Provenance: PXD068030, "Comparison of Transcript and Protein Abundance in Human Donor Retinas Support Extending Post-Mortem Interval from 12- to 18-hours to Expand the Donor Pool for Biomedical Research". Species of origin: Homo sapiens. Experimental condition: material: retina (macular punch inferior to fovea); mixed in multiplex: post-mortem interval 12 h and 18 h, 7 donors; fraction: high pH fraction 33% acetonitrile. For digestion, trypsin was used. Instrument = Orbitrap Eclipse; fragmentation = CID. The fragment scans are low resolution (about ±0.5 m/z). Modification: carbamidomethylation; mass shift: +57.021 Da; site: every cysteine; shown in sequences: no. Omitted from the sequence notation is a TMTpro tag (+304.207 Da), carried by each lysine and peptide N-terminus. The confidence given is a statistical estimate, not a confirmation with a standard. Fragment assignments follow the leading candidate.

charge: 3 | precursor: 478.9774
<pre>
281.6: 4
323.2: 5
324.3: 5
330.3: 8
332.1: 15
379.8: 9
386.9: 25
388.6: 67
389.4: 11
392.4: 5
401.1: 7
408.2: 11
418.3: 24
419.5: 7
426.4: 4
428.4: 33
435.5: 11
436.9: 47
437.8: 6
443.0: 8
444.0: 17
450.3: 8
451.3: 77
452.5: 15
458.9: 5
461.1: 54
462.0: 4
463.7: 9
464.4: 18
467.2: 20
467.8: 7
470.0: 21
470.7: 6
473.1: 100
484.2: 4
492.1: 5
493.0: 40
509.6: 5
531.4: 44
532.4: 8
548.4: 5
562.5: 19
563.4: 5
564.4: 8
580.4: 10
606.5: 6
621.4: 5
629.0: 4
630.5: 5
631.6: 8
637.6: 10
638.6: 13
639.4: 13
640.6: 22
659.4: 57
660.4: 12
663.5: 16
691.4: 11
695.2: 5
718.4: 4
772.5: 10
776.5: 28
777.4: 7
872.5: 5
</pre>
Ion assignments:
451.3 → y1
663.5 → y3
776.5 → y4
388.6 → y4^2
509.6 → y6^2
418.3 → b1
531.4 → b2
659.4 → b3
772.5 → b4
386.9 → b4^2
435.5 → b5^2
493.0 → b6^2
548.4 → y2-H2O
379.8 → y4-H2O^2
473.1 → precursor-H2O^3
419.5 → b1 13C
452.5 → y1 13C
532.4 → b2 13C
660.4 → b3 13C
777.4 → y4 13C
Interpretation: LLQLPDK, medium